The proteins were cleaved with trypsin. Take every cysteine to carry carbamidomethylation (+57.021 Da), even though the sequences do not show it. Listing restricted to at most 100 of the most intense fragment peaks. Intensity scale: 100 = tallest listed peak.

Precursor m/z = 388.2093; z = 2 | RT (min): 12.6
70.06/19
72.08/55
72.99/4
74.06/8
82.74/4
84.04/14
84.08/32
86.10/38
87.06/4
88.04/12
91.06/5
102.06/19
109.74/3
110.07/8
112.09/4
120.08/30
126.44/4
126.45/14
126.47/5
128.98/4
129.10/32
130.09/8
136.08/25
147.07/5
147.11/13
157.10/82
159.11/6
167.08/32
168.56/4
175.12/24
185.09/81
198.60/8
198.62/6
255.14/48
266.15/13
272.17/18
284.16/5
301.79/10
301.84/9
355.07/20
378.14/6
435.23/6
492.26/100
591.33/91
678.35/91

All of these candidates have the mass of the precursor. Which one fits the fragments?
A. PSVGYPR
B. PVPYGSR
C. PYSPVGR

Result: A, PSVGYPR.

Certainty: almost certain
Matched peaks: 72.08 V immonium | 112.09 R-NH3 immonium | 136.08 Y immonium | 157.10 a2 | 167.08 b2-H2O | 175.12 y1 | 185.09 b2 | 255.14 y2-NH3 | 266.15 b3-H2O | 272.17 y2 | 284.16 b3 | 435.23 y3 | 492.26 y4 | 591.33 y5 | 678.35 y6